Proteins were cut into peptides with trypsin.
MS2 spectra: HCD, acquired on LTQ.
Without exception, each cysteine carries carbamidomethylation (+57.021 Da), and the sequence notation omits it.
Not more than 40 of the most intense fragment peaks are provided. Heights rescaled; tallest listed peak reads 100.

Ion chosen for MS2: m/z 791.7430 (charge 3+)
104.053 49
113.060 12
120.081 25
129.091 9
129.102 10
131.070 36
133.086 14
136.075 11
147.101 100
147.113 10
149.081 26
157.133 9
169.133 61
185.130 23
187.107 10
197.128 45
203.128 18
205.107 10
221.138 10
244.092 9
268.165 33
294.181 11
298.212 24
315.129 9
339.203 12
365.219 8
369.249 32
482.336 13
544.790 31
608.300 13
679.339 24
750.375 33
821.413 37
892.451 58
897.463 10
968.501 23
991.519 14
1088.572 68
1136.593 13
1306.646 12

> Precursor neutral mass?
A neutral mass of 2372.207 Da follows from (m/z − 1.00728) × 3.

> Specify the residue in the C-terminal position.
K = lysine.

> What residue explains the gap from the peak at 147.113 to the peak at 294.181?
Observed 147.068, residue mass 147.068, matched to phenylalanine (F).

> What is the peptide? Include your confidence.
LALALGDENAVSMPVAAAANEAFK, 99%

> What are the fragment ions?
M immonium at 104.053, F immonium at 120.081, y(1)-H2O at 129.102, y(1) at 147.113, a(2) at 157.133, internal PV-CO at 169.133, b(2) at 185.130, internal VS at 187.107, internal PV at 197.128, internal EN at 244.092, internal PVA at 268.165, y(2) at 294.181, b(3) at 298.212, internal ENA at 315.129, internal PVAA at 339.203, y(3) at 365.219, b(4) at 369.249, b(5) at 482.336, y(11)^2+ at 544.790, y(5) at 608.300, y(6) at 679.339, y(7) at 750.375, y(8) at 821.413, y(9) at 892.451, b(9) at 897.463, b(10) at 968.501, y(10) at 991.519, y(11) at 1088.572, b(12)-H2O at 1136.593, y(13) at 1306.646

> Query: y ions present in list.
y1, y2, y3, y5, y6, y7, y8, y9, y10, y11 and y13.

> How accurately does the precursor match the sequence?
The computed m/z is 791.7421; the error is therefore +1.1 ppm.